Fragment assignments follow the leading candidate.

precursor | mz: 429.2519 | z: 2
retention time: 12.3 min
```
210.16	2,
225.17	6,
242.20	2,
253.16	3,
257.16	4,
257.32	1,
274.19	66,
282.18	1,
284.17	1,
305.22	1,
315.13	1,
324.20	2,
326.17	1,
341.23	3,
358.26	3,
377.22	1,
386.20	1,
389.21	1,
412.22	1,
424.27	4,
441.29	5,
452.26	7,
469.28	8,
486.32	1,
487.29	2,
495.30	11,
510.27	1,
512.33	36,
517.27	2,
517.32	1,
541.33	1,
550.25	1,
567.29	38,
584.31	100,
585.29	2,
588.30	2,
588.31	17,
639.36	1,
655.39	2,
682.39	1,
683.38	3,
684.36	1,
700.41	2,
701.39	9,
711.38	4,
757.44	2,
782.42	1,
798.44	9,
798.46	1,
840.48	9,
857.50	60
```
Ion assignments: y2 274.19; y3 389.21; y4 517.27; y5 588.31; y6 701.39; b3 341.23; b4 469.28; b5 584.31; b6 683.38; y2-NH3 257.16; y6-NH3 684.36; b2-NH3 253.16; b3-NH3 324.20; b4-NH3 452.26; b5-NH3 567.29; a2 242.20; a4 441.29; prec 857.50
ID: RIAQDVR (99%)
Monoisotopic mass: 856.4879 Da
Precursor mass error: +1.6 ppm
Explained intensity: 74%
Cleavages seen: 6 of 6
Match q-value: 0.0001
Source protein: Large ribosomal subunit protein uL22 (rplV, Q9A8U8)
Neutral mass: 856.489 Da

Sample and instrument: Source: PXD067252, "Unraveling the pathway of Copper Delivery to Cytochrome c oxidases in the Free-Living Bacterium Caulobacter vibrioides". The sample originates from Caulobacter vibrioides NA1000. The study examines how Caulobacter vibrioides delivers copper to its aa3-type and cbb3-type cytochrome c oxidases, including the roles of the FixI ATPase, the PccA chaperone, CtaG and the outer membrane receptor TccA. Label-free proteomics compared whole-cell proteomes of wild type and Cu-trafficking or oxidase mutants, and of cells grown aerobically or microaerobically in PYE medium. Sample conditions: strain: NA1000; material: whole cells. Digestion of the proteins employed trypsin. Instrument for these spectra: timsTOF Pro.